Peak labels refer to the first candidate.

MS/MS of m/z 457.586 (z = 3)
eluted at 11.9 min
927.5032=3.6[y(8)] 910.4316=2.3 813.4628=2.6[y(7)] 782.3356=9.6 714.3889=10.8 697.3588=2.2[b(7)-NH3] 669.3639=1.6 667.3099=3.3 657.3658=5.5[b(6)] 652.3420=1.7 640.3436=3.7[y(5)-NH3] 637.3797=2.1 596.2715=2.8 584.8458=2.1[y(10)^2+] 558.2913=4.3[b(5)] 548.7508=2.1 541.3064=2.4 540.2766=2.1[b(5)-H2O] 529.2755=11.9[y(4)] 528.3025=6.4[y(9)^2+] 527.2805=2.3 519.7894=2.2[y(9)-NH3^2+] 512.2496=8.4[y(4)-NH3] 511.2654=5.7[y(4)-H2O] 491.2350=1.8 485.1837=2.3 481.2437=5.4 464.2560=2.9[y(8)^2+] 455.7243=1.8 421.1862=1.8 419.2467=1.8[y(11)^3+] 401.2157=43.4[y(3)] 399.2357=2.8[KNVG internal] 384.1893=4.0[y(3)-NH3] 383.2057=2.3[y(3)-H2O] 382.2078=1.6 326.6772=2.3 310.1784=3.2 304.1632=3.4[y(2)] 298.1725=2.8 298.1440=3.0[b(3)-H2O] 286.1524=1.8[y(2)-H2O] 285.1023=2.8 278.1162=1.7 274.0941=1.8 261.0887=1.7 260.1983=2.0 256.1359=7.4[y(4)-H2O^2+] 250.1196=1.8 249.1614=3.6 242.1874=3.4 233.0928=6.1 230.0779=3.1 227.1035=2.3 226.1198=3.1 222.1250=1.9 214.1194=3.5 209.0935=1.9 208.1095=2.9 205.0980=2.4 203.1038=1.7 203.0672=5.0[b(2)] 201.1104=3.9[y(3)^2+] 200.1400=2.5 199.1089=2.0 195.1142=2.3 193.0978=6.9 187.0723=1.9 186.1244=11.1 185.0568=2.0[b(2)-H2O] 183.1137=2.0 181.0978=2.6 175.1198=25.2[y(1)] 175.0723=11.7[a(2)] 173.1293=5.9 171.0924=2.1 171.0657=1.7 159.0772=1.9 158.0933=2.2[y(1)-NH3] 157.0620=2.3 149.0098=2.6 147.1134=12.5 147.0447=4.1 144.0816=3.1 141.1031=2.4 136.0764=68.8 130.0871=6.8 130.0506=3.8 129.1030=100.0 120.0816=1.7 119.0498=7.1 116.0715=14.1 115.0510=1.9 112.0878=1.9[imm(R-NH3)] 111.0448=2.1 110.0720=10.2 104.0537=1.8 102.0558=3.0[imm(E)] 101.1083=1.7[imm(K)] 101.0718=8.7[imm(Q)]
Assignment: DSLKNVGKQPER - 99%
PTMs: none
Molecular formula: C57H99N19O20
Calculated mass: 1369.7314 Da
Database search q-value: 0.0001
Source protein: RidA family protein (KsCSTR_11150, Q1PYJ8)
Measured neutral mass: 1369.736 Da
Stretches of unproven order: G7-K8

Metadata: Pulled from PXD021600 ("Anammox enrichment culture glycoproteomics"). Species in the dataset: Candidatus Kuenenia stuttgartensis and Candidatus Brocadia sapporoensis. Sample conditions: material: enrichment culture biomass. Digestion of the proteins employed trypsin. Precursors were fragmented using HCD; instrument: Q Exactive.